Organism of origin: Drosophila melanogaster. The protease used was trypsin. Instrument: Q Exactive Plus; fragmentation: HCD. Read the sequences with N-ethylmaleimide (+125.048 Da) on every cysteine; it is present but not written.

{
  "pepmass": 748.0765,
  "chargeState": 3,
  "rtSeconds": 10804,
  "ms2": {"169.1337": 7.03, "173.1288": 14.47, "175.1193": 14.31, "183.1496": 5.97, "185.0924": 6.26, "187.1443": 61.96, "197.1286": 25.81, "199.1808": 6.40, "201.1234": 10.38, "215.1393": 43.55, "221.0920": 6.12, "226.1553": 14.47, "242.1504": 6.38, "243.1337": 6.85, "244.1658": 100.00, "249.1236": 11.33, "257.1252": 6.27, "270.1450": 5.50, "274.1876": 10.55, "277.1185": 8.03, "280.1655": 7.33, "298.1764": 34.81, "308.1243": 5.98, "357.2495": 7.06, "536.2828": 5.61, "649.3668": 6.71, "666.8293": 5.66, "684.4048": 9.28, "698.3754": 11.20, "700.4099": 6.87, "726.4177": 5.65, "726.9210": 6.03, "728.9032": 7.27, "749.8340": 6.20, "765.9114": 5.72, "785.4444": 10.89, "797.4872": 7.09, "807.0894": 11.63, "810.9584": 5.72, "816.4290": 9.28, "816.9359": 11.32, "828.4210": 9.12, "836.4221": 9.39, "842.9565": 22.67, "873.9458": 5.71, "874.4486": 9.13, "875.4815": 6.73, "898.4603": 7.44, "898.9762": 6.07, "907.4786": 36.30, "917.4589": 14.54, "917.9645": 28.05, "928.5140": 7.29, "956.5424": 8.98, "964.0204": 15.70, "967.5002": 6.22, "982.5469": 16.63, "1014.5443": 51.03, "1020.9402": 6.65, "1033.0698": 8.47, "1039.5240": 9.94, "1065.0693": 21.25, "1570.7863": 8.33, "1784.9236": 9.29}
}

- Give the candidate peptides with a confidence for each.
    ITTLEDIERNM(+15.99)IIQQAIPK [very high, 99%]

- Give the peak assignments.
  y2 = 244.1658 | y3 = 357.2495 | y6 = 684.4048 | y7 = 797.4872 | y12++ = 728.9032 | y13++ = 785.4444 | y14++ = 842.9565 | y15++ = 907.4786 | y16++ = 964.0204 | y17++ = 1014.5443 | y18++ = 1065.0693 | b2 = 215.1393 | b9++ = 536.2828 | b11++ = 666.8293 | y2-H2O = 226.1553 | y14-CH4SO++ = 810.9584 | y15-CH4SO++ = 875.4815 | y17-CH4SO++ = 982.5469 | y18-CH4SO++ = 1033.0698 | b2-H2O = 197.1286 | b3-H2O = 298.1764 | a2 = 187.1443 | IQ internal = 242.1504 | LE internal = 243.1337 | QQ internal = 257.1252

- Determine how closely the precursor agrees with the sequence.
  The computed m/z is 748.0752; the error is therefore +1.7 ppm.